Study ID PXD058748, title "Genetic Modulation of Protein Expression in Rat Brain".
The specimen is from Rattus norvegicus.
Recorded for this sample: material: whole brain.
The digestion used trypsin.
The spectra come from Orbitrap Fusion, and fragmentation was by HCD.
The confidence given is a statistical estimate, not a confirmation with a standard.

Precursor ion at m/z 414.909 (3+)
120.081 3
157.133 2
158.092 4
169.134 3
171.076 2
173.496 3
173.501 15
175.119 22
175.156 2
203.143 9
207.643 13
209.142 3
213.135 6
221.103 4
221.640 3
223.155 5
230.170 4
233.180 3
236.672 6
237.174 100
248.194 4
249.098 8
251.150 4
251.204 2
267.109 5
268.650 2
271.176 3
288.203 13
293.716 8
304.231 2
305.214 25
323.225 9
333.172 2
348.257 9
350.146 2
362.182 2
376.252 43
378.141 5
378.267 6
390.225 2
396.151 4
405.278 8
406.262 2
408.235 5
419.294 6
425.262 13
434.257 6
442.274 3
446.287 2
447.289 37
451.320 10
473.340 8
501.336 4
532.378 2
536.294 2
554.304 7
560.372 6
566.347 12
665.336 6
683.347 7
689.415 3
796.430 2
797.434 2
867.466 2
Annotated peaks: {"158.09": "y1-NH3", "175.12": "y1", "213.14": "y3^2", "268.65": "y4-H2O^2", "271.18": "y2-NH3", "288.20": "y2", "305.21": "tag ion", "333.17": "y5-H2O^2", "348.26": "a1", "376.25": "b1", "378.14": "int. EEH-H2O", "396.15": "int. EEH", "408.24": "y3-NH3", "419.29": "a2", "425.26": "y3", "447.29": "b2", "532.38": "a3", "536.29": "y4-H2O", "554.30": "y4", "560.37": "b3", "665.34": "y5-H2O", "683.35": "y5", "689.42": "b4", "796.43": "y6", "867.47": "y7"}
Hits:
1. (tmtpro)-AALEEHLR: very strong, 99%
Molecular formula: C48[13C]7H92N14[15N]2O16; Explained intensity: 46%; Backbone bonds with an ion: 7 of 7; Precursor neutral mass: 1241.705 Da